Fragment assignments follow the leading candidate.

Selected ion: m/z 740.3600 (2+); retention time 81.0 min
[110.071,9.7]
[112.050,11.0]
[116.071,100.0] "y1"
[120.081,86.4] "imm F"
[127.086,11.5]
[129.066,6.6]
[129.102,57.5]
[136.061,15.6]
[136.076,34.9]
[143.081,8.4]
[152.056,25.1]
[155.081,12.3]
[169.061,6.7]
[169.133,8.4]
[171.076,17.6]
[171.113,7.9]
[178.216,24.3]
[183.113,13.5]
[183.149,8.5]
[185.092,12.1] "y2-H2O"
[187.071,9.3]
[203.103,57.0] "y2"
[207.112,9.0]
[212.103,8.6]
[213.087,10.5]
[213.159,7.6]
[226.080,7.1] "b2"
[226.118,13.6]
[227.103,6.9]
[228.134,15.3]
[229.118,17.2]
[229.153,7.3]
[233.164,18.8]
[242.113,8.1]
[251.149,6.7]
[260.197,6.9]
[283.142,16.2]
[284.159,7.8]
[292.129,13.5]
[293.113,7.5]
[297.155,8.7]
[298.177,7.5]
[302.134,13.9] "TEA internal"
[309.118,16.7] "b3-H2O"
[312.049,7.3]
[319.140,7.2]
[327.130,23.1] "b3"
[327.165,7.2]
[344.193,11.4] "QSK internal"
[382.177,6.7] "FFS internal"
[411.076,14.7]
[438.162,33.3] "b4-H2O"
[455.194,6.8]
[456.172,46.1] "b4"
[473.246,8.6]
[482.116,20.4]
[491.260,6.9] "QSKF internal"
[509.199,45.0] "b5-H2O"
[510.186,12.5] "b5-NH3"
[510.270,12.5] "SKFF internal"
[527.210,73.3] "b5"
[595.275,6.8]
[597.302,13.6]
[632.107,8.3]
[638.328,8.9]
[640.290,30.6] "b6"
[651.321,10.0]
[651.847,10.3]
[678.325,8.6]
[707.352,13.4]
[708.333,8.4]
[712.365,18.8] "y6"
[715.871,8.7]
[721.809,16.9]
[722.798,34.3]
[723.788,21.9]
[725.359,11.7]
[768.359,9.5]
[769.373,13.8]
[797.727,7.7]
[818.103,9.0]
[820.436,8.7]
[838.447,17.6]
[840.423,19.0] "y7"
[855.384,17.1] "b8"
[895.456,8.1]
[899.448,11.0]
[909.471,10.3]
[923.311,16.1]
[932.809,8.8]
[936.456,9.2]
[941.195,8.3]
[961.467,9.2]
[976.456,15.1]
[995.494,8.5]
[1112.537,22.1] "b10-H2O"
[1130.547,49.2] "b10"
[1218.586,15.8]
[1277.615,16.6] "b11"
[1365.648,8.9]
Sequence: [Gln->pyro-Glu]-QNTEALQSKFFSP
Chance of being right: 0.99
Close rivals: none in contention
Elemental formula: C67H98N16O22
Calculated mass: 1478.7042 Da
Backbone bonds with an ion: 10 of 12
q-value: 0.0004
Protein match: 2,4-dienoyl-CoA reductase [(3E)-enoyl-CoA-producing], mitochondrial (DECR1, Q16698)
Residues: 34-46
Protein's organism: Homo sapiens
Neutral mass: 1478.705 Da
Order taken from the database: Q1-N2, K9-F10

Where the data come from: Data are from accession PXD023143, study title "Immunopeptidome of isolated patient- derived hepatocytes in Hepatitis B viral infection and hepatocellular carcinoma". Sample source (organism): Homo sapiens. Conditions of this sample: extract: HLA-I bound peptides (immunoprecipitation). No enzymatic digestion preceded the measurement of these peptides. Acquired on Orbitrap Fusion Lumos with HCD.